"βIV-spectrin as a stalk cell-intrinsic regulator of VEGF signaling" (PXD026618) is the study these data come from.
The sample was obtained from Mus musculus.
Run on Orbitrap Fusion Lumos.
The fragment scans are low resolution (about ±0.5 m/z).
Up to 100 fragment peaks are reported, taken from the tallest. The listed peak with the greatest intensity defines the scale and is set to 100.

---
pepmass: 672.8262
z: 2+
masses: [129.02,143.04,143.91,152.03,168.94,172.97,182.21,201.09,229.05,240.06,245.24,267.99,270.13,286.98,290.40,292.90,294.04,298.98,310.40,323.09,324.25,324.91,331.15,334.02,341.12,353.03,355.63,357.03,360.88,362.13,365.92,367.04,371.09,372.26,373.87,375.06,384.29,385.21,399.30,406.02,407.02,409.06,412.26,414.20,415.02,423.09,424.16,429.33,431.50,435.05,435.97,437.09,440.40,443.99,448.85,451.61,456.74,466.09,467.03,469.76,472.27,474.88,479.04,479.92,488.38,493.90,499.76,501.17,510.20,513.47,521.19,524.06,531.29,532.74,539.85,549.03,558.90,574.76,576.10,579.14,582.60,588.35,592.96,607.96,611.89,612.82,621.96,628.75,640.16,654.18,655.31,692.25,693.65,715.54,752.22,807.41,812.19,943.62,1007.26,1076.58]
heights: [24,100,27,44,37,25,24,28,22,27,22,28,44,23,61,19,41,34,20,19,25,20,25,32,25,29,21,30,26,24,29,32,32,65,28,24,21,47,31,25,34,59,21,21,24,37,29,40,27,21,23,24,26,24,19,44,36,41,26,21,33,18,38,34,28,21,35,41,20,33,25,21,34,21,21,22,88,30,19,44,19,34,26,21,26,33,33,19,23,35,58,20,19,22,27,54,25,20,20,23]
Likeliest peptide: AVS[Phospho]SLDILGDFK (0.75); AVSS[Phospho]LDILGDFK (0.25)
Species: Mus musculus | Observed mass: 1343.638 Da
Peak annotations under the best match:
m/z 143.04: a2
m/z 409.06: y3
m/z 807.41: y7
m/z 579.14: y5
m/z 294.04: y2
m/z 466.09: y4
m/z 407.02: b4-H2O
m/z 240.06: b3-H3PO4
m/z 129.02: y1-H2O
m/z 692.25: y6
m/z 510.20: a5